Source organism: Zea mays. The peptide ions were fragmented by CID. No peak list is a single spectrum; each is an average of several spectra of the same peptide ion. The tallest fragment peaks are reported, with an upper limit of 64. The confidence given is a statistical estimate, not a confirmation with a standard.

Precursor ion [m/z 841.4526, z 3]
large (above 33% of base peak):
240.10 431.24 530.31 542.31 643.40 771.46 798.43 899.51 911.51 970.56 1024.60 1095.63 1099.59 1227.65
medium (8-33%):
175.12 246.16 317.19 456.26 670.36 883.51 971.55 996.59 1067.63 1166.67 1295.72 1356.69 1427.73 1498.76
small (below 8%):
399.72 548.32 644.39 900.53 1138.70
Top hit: RQSGIQQLLAAEQEAQQIVNAAR
Confidence: secure
Could also be: none
Modifications: none; Formula: C105H180N36O36; Monoisotopic mass: 2521.3361 Da; Intensity explained: 96%; Bond coverage: 18 of 22; Order not shown by the fragments: R1-I5
Annotated peaks: 175.12 [y1], 246.16 [y2], 317.19 [y3], 399.72 [b7 2+], 431.24 [y4], 456.26 [b8 2+], 530.31 [y5], 542.31 [b5], 548.32 [b10 2+], 643.40 [y6], 670.36 [b6], 771.46 [y7], 798.43 [b7], 883.51 [a8], 899.51 [y8], 900.53 [y8 M+1], 911.51 [b8], 970.56 [y9], 971.55 [y9 M+1], 996.59 [a9], 1024.60 [b9], 1067.63 [a10], 1095.63 [b10], 1099.59 [y10], 1166.67 [b11], 1227.65 [y11], 1295.72 [b12], 1356.69 [y12], 1427.73 [y13], 1498.76 [y14]